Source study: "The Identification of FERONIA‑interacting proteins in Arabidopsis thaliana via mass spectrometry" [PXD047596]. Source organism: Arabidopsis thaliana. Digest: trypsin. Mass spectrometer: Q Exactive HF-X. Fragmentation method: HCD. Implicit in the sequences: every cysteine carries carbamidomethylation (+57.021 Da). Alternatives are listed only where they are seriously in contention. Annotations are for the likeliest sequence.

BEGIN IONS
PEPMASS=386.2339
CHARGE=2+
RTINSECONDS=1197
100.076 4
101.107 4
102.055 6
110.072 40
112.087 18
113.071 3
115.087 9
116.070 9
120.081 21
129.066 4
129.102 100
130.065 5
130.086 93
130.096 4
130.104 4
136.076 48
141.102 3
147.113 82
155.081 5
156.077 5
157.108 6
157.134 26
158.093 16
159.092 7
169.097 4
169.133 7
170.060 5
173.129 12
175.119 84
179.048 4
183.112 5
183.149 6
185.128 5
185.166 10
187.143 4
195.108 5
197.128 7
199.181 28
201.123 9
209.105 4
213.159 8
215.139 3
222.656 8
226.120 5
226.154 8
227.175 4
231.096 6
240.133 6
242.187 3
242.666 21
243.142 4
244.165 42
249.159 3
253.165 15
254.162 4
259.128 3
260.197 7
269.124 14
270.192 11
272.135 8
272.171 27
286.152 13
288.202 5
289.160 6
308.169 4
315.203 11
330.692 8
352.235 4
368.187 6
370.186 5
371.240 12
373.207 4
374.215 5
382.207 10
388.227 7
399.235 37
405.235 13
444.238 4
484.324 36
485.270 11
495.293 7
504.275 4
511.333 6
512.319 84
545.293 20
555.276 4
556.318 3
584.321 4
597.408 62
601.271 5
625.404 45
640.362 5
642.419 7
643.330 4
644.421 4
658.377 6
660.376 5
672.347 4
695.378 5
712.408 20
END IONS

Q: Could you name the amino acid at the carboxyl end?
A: Lysine [K].

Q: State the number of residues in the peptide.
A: Its length is 7 residues.

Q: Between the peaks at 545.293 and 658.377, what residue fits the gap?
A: Observed 113.084, residue mass 113.084, matched to leucine or isoleucine (L/I).

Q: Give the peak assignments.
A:
- y1 +K, 147.113
- y2 +P, 244.165
- y3 +A, 315.203
- y5 +TE, 545.293
- y6 +L, 658.377
- b2 +LL, 227.175
- y1-H2O, 129.102
- y1-NH3, 130.086
- y2-H2O, 226.154
- y6-H2O, 640.362
- a2, 199.181
- imm(K), 101.107
- imm(E), 102.055

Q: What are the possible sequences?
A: LLTEAPK, probability 95%

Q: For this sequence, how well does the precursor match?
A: -0.7 ppm, based on a calculated m/z of 386.2342.

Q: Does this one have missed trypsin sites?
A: No site was missed.

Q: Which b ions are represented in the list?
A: b2.